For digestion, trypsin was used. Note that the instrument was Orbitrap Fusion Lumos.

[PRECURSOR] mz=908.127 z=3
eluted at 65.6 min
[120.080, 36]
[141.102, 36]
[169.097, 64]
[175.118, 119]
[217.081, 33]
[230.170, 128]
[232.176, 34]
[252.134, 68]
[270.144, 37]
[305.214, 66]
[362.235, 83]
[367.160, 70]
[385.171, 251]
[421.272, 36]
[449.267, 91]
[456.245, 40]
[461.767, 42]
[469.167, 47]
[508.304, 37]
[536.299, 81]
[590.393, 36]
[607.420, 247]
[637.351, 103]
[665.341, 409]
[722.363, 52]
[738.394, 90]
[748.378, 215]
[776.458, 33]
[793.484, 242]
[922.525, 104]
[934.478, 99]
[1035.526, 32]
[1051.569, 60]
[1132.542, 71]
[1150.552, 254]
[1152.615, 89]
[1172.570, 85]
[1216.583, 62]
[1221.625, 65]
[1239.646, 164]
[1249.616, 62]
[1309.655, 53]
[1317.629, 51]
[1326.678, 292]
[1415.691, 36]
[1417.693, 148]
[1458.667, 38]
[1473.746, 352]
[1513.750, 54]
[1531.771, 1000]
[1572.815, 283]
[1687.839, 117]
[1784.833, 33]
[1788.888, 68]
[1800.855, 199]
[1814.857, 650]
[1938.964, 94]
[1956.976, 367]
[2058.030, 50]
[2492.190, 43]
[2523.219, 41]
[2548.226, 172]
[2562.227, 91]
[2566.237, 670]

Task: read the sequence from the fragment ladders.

Precursor: m/z 908.127; charge: 3+; neutral mass: 2721.359 Da.

y ladder, starting at 19.018 for water plus a proton, read from the C-terminus:
y1 175.118: +156.100 = R
y2 607.420: +432.302 = K(+304.21)
y(n) 793.484: +186.064 = a gap, perhaps W, or A + D, or E + G
y(n) 922.525: +129.041 = E
y(n) 1051.569: +129.044 = E
y(n) 1152.615: +101.046 = T
y(n) 1239.646: +87.031 = S
y(n) 1326.678: +87.032 = S
y(n) 1473.746: +147.068 = F
y(n) 1572.815: +99.069 = V
y(n) 1687.839: +115.024 = D
y(n) 1788.888: +101.049 = T
y(n) 1956.976: +168.088 = a gap, perhaps A + P
y(n) 2058.030: +101.054 = T
How far from the last y ion to MH+? 664.34 = residues not identified by this step

b series from the N-terminal end, starting value H+ (1.007):
b1 362.235: +361.228 = G with the terminal +304.21
b2 449.267: +87.032 = S
b3 536.299: +87.032 = S
b4 665.341: +129.042 = E
b(n) 934.478: +269.137 = residues not identified by this step
b(n) 1035.526: +101.048 = T
b(n) 1150.552: +115.026 = D
b(n) 1249.616: +99.064 = V
b(n) 1800.855: +551.239 = residues not identified by this step

Sequence with mass gaps: (tmtpro)-GSSET<168.088>TDVFSSTEE<186.064>K(tmtpro)R.

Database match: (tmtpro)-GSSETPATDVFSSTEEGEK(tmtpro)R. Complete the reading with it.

PA accounts for the 168.088 gap (calc. 168.090).
GE accounts for the 186.064 gap (calc. 186.064).
Peptide mass: 2721.359 Da (calculated).

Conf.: firm
Peak annotations:
175.118: y(1)
607.420: y(2)
793.484: y(4)
922.525: y(5)
461.767: y(5)++
1051.569: y(6)
1152.615: y(7)
1239.646: y(8)
1326.678: y(9)
1473.746: y(10)
1572.815: y(11)
1687.839: y(12)
1788.888: y(13)
1956.976: y(15)
2058.030: y(16)
362.235: b(1)
449.267: b(2)
536.299: b(3)
665.341: b(4)
934.478: b(7)
1035.526: b(8)
1150.552: b(9)
1249.616: b(10)
1800.855: b(15)
590.393: y(2)-NH3
776.458: y(4)-NH3
1309.655: y(9)-NH3
1938.964: y(15)-H2O
748.378: b(5)-H2O
1132.542: b(9)-H2O
421.272: a(2)
508.304: a(3)
1221.625: a(10)
141.102: internal-PA-CO
169.097: internal-PA
217.081: internal-SE
252.134: internal-TPA-H2O
270.144: internal-TPA
385.171: internal-PATD
120.080: imm F
305.214: whole tag